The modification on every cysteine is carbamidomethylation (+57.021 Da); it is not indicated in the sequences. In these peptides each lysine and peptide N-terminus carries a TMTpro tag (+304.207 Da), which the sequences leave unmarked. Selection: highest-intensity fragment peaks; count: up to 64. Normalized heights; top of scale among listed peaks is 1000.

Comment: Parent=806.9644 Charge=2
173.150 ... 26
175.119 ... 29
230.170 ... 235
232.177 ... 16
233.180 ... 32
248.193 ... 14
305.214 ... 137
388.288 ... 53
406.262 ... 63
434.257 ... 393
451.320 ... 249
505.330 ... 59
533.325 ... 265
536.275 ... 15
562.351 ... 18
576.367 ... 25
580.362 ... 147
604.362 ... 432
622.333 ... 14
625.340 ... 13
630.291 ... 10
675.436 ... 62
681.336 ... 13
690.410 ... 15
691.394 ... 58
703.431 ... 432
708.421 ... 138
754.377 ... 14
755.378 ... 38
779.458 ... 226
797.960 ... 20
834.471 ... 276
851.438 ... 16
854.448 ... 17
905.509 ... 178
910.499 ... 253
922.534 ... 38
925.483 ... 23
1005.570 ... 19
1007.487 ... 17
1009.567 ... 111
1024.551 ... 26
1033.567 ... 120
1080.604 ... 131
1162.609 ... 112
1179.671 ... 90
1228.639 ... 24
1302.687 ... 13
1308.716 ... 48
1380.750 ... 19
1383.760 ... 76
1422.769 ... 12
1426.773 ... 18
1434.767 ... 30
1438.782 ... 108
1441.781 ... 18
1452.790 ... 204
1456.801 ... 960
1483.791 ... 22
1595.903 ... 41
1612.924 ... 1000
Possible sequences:
1. EVAVMAQEK [almost certain, 99%]
PTMs: only the fixed ones; Share of listed intensity explained: 69%; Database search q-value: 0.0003; Source protein: 2-oxoisovalerate dehydrogenase subunit beta, mitochondrial (BCKDHB, A0A9F2R960); Location: 265-273; Order not shown by the fragments: none
Ions assigned:
m/z 305.214: tag ion
m/z 406.262: a1
m/z 434.257: b1
m/z 451.320: y1
m/z 505.330: a2
m/z 533.325: b2
m/z 562.351: y2-H2O
m/z 576.367: a3
m/z 580.362: y2
m/z 604.362: b3
m/z 675.436: a4
m/z 690.410: y3-H2O
m/z 691.394: y3-NH3
m/z 703.431: b4
m/z 708.421: y3
m/z 779.458: y4
m/z 797.960: precursor-H2O(2+)
m/z 834.471: b5
m/z 905.509: b6
m/z 910.499: y5
m/z 1005.570: a7
m/z 1009.567: y6
m/z 1033.567: b7
m/z 1080.604: y7
m/z 1162.609: b8
m/z 1179.671: y8
m/z 1612.924: precursor

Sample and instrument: Species: Python bivittatus. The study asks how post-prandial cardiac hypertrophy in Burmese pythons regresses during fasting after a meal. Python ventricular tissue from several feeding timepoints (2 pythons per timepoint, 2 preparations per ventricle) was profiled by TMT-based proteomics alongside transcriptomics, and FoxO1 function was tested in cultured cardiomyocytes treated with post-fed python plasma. The sample: material: heart ventricle tissue; mixed: pooled feeding timepoints (TMT multiplex). The digestion used trypsin. Analysis was carried out on Q Exactive HF-X. Where isotope peaks gave a fragment's charge, it was converted to its singly charged m/z.